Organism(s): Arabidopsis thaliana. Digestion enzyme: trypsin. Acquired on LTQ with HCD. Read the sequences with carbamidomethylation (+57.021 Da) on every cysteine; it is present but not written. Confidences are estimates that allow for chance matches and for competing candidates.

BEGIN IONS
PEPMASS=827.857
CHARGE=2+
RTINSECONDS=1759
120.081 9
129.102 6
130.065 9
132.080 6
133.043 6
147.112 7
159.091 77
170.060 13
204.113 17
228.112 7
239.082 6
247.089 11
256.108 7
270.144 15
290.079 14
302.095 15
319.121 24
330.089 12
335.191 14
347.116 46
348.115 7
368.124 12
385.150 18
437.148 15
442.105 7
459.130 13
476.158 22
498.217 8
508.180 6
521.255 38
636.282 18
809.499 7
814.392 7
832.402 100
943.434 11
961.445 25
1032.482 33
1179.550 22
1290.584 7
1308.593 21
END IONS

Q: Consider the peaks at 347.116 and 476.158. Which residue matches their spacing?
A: The gap is 129.042, which matches glutamate (E), residue mass 129.043.

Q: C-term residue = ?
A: Residue: lysine (K).

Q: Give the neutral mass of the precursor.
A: 1653.699 Da; that is (m/z − 1.00728) times 2.

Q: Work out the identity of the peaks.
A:
  832.402 y8
  159.091 imm W
  347.116 b2
  521.255 y5
  1032.482 y10
  961.445 y9
  319.121 a2
  1179.550 y11
  476.158 b3
  1308.593 y12
  636.282 y6
  437.148 int(CEF)
  302.095 int(DGE)
  335.191 y3
  290.079 int(CE)
  943.434 y9-H2O
  120.081 imm F
  498.217 int(PVDGE)
  1290.584 y12-H2O
  814.392 y8-H2O
  147.112 y1
  129.102 y1-H2O
  133.043 imm C(cam)

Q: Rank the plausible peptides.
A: WCEFAEPVDGESTK (confident, 99%)

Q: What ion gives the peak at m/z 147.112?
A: The m/z 147.112 peak is y1, meaning the last residue (K), charge 1+.